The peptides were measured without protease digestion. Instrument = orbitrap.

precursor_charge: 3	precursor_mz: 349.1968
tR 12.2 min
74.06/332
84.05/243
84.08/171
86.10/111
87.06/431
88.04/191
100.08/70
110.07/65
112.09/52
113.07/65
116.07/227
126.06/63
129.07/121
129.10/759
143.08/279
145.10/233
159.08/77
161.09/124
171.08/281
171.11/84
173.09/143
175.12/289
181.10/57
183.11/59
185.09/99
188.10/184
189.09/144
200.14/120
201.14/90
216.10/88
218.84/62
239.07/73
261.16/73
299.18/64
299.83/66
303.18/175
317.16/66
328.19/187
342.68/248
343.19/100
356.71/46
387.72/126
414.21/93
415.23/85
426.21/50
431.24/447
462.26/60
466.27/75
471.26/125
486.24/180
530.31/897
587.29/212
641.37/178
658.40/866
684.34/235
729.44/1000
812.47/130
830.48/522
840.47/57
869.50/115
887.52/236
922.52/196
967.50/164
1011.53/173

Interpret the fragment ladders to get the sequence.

Neutral mass 1044.569 Da (precursor m/z 349.1968, 3+).

From the C-terminus, the y series, with water plus one proton (19.018) as its origin:
y1 175.12: +156.10 = R
y2 303.18: +128.06 = Q
y3 431.24: +128.06 = Q
y4 530.31: +99.07 = V
y5 658.40: +128.09 = K
y6 729.44: +71.04 = A
y7 830.48: +101.04 = T
From the last y ion to the intact peptide (MH+): 215.10 = a gap that could be N + T, or Q + S

Partial sequence: [215.10]TAKVQQR.

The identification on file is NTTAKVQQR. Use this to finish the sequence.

215.10 Da is NT, whose residues add up to 215.091.
The peptide's calculated mass is 1044.568 Da.

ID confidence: 0.99
What each peak is:
m/z 729.44: y(6)
m/z 530.31: y(4)
m/z 658.40: y(5)
m/z 830.48: y(7)
m/z 431.24: y(3)
m/z 87.06: a(1)
m/z 74.06: immonium T
m/z 175.12: y(1)
m/z 84.05: immonium Q-17
m/z 145.10: int(TA-28)
m/z 188.10: a(2)
m/z 641.37: y(5)-17
m/z 303.18: y(2)
m/z 84.08: immonium K-17
m/z 173.09: int(TA)
m/z 812.47: y(7)-18
m/z 200.14: int(AK)
m/z 343.19: precursor-18^3
m/z 414.21: y(3)-17
m/z 216.10: b(2)
m/z 466.27: y(8)^2
m/z 299.18: b(6)-18^2
m/z 112.09: immonium R-17
m/z 356.71: y(6)-17^2